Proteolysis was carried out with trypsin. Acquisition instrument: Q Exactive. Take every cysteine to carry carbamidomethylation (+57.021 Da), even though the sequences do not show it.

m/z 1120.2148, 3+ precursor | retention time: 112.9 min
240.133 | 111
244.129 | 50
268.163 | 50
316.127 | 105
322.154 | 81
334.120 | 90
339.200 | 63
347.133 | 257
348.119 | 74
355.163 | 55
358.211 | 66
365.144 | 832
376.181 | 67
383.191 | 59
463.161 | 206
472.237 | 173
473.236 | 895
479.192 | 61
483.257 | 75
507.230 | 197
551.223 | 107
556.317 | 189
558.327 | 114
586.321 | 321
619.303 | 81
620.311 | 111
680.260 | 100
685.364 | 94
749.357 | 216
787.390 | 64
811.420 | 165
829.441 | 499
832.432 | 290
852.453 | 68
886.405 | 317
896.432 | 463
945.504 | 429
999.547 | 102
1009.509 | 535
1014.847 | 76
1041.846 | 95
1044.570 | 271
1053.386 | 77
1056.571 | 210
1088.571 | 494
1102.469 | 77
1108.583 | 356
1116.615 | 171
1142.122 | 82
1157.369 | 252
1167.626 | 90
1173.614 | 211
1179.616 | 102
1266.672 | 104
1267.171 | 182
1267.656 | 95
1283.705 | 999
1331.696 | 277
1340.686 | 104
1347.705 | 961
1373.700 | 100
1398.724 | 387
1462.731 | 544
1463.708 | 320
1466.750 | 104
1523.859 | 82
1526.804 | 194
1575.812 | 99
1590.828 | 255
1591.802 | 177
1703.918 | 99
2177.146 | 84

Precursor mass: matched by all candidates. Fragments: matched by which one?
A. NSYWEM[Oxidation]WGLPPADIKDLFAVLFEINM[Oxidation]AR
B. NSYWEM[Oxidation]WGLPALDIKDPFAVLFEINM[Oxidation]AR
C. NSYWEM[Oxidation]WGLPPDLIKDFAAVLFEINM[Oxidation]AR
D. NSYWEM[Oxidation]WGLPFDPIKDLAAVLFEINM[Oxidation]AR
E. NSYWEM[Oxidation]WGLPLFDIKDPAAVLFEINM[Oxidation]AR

E. Counting the matched b and y ions gives 13 for A, 13 for B, 13 for C, 13 for D and 18 for E.

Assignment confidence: 99%
Explained peaks: 507.230 y4; 620.311 y5; 749.357 y6; 896.432 y7; 1009.509 y8; 1108.583 y9; 1179.616 y10; 1347.705 y12; 1462.731 y13; 1590.828 y14; 1703.918 y15; 852.453 y15++; 1088.571 y19++; 1173.614 y21++; 1266.672 y22++; 365.144 b3; 551.223 b4; 680.260 b5; 556.317 y5-CH4SO; 685.364 y6-CH4SO; 832.432 y7-CH4SO; 1283.705 y12-CH4SO; 1398.724 y13-CH4SO; 1056.571 y19-CH4SO++; 1331.696 y23-NH3++; 347.133 b3-H2O; 348.119 b3-NH3; 1053.386 b8-NH3; 240.133 PAA internal; 244.129 KD internal; 268.163 GLP internal; 316.127 WE internal; 334.120 M[Oxidation]W internal; 339.200 PAAV internal; 355.163 DPAA internal; 358.211 PLF internal; 463.161 WEM[Oxidation] internal; 472.237 DIKD internal; 473.236 PLFD internal; 479.192 YWE internal; 586.321 PLFDI internal; 1267.171 y22++ isotope